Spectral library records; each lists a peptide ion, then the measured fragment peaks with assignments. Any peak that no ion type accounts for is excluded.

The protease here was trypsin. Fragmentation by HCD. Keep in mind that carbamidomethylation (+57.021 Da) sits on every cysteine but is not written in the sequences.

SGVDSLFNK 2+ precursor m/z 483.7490
m/z:120.081; rel:73; annotation:Imm-F
m/z:129.102; rel:71; annotation:y(1)-18
m/z:130.087; rel:16; annotation:y(1)-17
m/z:145.061; rel:25; annotation:b(2)
m/z:147.113; rel:30; annotation:y(1)
m/z:226.118; rel:22; annotation:b(3)-18
m/z:244.129; rel:26; annotation:b(3)
m/z:261.155; rel:39; annotation:y(2)
m/z:298.139; rel:15; annotation:internal-DSL-18
m/z:316.149; rel:8; annotation:internal-DSL
m/z:359.152; rel:6; annotation:b(4)
m/z:408.224; rel:31; annotation:y(3)
m/z:504.275; rel:31; annotation:y(4)-17
m/z:521.301; rel:15; annotation:y(4)
m/z:608.337; rel:44; annotation:y(5)
m/z:705.344; rel:5; annotation:y(6)-18
m/z:706.346; rel:9; annotation:b(7)
m/z:723.365; rel:100; annotation:y(6)
m/z:822.430; rel:16; annotation:y(7)
m/z:879.462; rel:15; annotation:y(8)
ID confidence: 99%

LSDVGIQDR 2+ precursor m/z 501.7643
m/z:158.092; rel:4; annotation:y(1)-17
m/z:173.128; rel:35; annotation:a(2)
m/z:175.119; rel:44; annotation:y(1)
m/z:183.112; rel:4; annotation:b(2)-18
m/z:201.123; rel:26; annotation:b(2)
m/z:242.149; rel:17; annotation:internal-IQ
m/z:290.145; rel:3; annotation:y(2)
m/z:298.139; rel:22; annotation:b(3)-18
m/z:316.149; rel:34; annotation:b(3)
m/z:401.182; rel:5; annotation:y(3)-17
m/z:418.204; rel:13; annotation:y(3)
m/z:531.289; rel:16; annotation:y(4)
m/z:588.310; rel:100; annotation:y(5)
m/z:687.378; rel:49; annotation:y(6)
m/z:802.405; rel:71; annotation:y(7)
m/z:889.438; rel:59; annotation:y(8)
ID confidence: 99%

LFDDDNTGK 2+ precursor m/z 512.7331
m/z:120.081; rel:69; annotation:Imm-F
m/z:129.102; rel:9; annotation:y(1)-18
m/z:147.113; rel:2; annotation:y(1)
m/z:204.134; rel:9; annotation:y(2)
m/z:230.077; rel:5; annotation:internal-DN
m/z:233.165; rel:75; annotation:a(2)
m/z:261.160; rel:13; annotation:b(2)
m/z:305.181; rel:11; annotation:y(3)
m/z:419.224; rel:12; annotation:y(4)
m/z:534.253; rel:9; annotation:y(5)
m/z:649.275; rel:16; annotation:y(6)
m/z:746.289; rel:3; annotation:y(7)-18
m/z:764.304; rel:100; annotation:y(7)
m/z:911.375; rel:45; annotation:y(8)
ID confidence: 99%

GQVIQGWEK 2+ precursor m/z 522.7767
m/z:129.102; rel:17; annotation:y(1)-18
m/z:130.086; rel:8; annotation:y(1)-17
m/z:147.112; rel:12; annotation:y(1)
m/z:159.091; rel:7; annotation:Imm-W
m/z:169.061; rel:30; annotation:b(2)-17
m/z:186.087; rel:100; annotation:b(2)
m/z:242.149; rel:7; annotation:internal-IQ
m/z:258.144; rel:4; annotation:y(2)-18
m/z:268.129; rel:2; annotation:b(3)-17
m/z:276.157; rel:7; annotation:y(2)
m/z:285.154; rel:27; annotation:b(3)
m/z:341.216; rel:3; annotation:internal-QVI
m/z:462.233; rel:8; annotation:y(3)
m/z:485.258; rel:3; annotation:y(8)-18(2+)
m/z:519.255; rel:35; annotation:y(4)
m/z:629.299; rel:4; annotation:y(5)-18
m/z:630.289; rel:22; annotation:y(5)-17
m/z:647.313; rel:30; annotation:y(5)
m/z:760.396; rel:66; annotation:y(6)
m/z:859.463; rel:63; annotation:y(7)
ID confidence: 99%

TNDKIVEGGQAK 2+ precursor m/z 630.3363
m/z:129.102; rel:100; annotation:y(1)-18
m/z:130.086; rel:20; annotation:y(1)-17
m/z:147.113; rel:45; annotation:y(1)
m/z:200.140; rel:4; annotation:y(2)-18
m/z:216.098; rel:14; annotation:b(2)
m/z:218.150; rel:16; annotation:y(2)
m/z:331.126; rel:14; annotation:b(3)
m/z:442.190; rel:4; annotation:b(4)-17
m/z:459.222; rel:4; annotation:b(4)
m/z:460.252; rel:19; annotation:y(5)
m/z:522.790; rel:6; annotation:y(10)(2+)
m/z:572.306; rel:25; annotation:b(5)
m/z:579.811; rel:5; annotation:y(11)(2+)
m/z:589.294; rel:27; annotation:y(6)
m/z:671.373; rel:4; annotation:b(6)
m/z:688.361; rel:62; annotation:y(7)
m/z:801.446; rel:50; annotation:y(8)
m/z:929.540; rel:11; annotation:y(9)
m/z:1044.575; rel:15; annotation:y(10)
m/z:1113.554; rel:6; annotation:b(11)
ID confidence: 99%

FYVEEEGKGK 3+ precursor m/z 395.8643
m/z:120.081; rel:100; annotation:Imm-F
m/z:129.102; rel:22; annotation:y(1)-18
m/z:130.086; rel:4; annotation:y(1)-17
m/z:136.076; rel:70; annotation:Imm-Y
m/z:147.113; rel:5; annotation:y(1)
m/z:186.123; rel:9; annotation:y(2)-18
m/z:195.129; rel:2; annotation:y(4)(2+)
m/z:201.123; rel:24; annotation:internal-VE-28
m/z:204.134; rel:8; annotation:y(2)
m/z:229.118; rel:16; annotation:internal-VE
m/z:235.144; rel:30; annotation:internal-YV-28
m/z:241.081; rel:4; annotation:internal-EE-18
m/z:250.646; rel:1; annotation:y(5)-18(2+)
m/z:259.092; rel:2; annotation:internal-EE
m/z:263.139; rel:10; annotation:internal-YV
m/z:283.144; rel:40; annotation:a(2)
m/z:311.139; rel:7; annotation:b(2)
m/z:315.165; rel:6; annotation:y(6)-18(2+)
m/z:332.229; rel:2; annotation:y(3)
m/z:379.687; rel:15; annotation:y(7)-18(2+)
m/z:388.693; rel:2; annotation:y(7)(2+)
m/z:389.251; rel:12; annotation:y(4)
m/z:438.228; rel:10; annotation:y(8)(2+)
m/z:500.283; rel:2; annotation:y(5)-18
m/z:518.293; rel:8; annotation:y(5)
m/z:519.761; rel:6; annotation:y(9)(2+)
m/z:629.324; rel:10; annotation:y(6)-18
m/z:647.336; rel:26; annotation:y(6)
m/z:758.365; rel:12; annotation:y(7)-18
m/z:776.379; rel:39; annotation:y(7)
m/z:875.444; rel:6; annotation:y(8)
ID confidence: 99%